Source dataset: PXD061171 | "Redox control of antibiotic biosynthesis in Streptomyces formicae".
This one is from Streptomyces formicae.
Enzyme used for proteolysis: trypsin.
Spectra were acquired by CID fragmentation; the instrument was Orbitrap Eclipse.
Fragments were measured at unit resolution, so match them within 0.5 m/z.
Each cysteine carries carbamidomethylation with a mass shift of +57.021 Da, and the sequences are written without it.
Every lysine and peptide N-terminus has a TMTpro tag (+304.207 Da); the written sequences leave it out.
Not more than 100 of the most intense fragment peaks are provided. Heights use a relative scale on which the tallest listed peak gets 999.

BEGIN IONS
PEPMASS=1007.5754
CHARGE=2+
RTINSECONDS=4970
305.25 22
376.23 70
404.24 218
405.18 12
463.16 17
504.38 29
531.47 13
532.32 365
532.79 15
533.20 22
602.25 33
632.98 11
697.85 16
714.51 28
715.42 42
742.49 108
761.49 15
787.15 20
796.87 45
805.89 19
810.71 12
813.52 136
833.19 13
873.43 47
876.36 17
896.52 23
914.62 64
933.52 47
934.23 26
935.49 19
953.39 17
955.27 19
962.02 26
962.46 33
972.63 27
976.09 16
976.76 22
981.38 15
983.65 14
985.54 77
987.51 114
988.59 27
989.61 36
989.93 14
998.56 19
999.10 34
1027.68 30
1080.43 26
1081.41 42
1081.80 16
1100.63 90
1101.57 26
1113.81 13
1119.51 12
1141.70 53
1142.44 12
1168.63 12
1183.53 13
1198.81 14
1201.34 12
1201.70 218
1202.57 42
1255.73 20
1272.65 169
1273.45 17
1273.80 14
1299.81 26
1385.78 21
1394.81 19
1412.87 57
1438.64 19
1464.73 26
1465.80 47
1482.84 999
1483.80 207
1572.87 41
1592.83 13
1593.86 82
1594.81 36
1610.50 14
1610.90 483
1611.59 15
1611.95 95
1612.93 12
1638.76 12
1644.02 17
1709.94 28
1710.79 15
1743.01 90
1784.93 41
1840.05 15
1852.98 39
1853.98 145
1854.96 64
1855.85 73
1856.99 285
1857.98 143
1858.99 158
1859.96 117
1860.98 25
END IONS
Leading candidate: VQPLATLNGTLCAVPR (99%)
Monoisotopic mass: 2013.1366 Da | Organism: Streptomyces formicae | Observed mass: 2013.136 Da
Peak identities: 376.23 a1 | 404.24 b1 | 405.18 b1 isotope | 504.38 a2 | 532.32 b2 | 602.25 y5 | 714.51 a4 | 715.42 y6 | 742.49 b4 | 813.52 b5 | 873.43 y8 | 896.52 b6-H2O | 914.62 b6 | 987.51 y9 | 988.59 y9 isotope | 1027.68 b7 | 1100.63 y10 | 1101.57 y10 isotope | 1141.70 b8 | 1201.70 y11 | 1202.57 y11 isotope | 1255.73 y12-NH3 | 1272.65 y12 | 1273.45 y12 isotope | 1299.81 b10 | 1385.78 y13 | 1412.87 b11 | 1464.73 y14-H2O | 1465.80 y14-NH3 | 1482.84 y14 | 1483.80 y14 isotope | 1572.87 b12 | 1593.86 y15-NH3 | 1594.81 y15-NH3 isotope | 1610.90 y15 | 1743.01 b14 | 1840.05 b15